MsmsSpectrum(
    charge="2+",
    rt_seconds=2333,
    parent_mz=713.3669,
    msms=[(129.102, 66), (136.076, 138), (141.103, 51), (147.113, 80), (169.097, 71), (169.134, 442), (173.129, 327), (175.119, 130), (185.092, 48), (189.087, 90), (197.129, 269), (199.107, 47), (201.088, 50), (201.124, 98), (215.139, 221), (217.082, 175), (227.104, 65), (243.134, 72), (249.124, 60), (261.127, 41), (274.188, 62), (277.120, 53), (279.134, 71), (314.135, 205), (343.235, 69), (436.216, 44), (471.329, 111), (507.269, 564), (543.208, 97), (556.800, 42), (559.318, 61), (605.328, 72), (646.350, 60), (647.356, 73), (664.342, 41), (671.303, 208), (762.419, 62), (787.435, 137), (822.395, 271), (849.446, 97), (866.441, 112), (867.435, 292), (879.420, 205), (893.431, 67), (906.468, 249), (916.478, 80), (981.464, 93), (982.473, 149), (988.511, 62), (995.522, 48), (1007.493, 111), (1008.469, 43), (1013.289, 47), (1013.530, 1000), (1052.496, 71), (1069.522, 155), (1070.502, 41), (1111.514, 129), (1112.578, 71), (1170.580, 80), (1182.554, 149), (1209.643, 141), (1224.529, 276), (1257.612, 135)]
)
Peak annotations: 147.11 is y1 +K; 867.44 is y7; 995.52 is y8 +K; 189.09 is b2 +ST; 559.32 is b5 +IEK; 787.44 is b7 +LD; 916.48 is b8 +E; 1013.53 is b9 +P; 507.27 is b9++
Likeliest peptide: STIEKLDEPHEK [high, 95%]
Formula: C61H100N16O23; Precursor error: +3.2 ppm; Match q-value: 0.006; Neutral mass: 1424.719 Da; Residues the ladder does not order: S1-T2, I3-E4, L6-D7, H10-E11

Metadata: Peptides were generated by digestion with trypsin. Data acquired on Orbitrap Fusion Lumos.